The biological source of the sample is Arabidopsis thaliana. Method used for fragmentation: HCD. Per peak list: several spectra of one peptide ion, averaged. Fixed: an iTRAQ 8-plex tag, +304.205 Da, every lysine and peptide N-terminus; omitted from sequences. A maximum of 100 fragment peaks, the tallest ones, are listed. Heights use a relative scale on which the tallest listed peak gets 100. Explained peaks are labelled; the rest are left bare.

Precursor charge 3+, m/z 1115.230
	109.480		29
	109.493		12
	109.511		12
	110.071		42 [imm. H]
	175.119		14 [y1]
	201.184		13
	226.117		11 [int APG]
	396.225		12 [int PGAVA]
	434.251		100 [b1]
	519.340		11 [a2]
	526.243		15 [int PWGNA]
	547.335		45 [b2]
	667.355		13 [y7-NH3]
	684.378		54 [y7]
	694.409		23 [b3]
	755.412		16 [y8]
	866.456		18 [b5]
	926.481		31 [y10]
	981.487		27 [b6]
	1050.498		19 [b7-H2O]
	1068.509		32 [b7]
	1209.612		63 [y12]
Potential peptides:
#1 EIFGDDSVLQFGGGTLGHPWGNAPGAVANR | 90%
Modified residues: only the fixed ones; Theoretical neutral mass: 3342.6688 Da; Share of listed intensity explained: 89%; Source protein: Ribulose bisphosphate carboxylase large chain (rbcL, O03042); Location: 392-421; Protein's organism: Arabidopsis thaliana; Residues the ladder does not order: G4-D5, V8-H18, P19-W20, G21-N22, P24-N29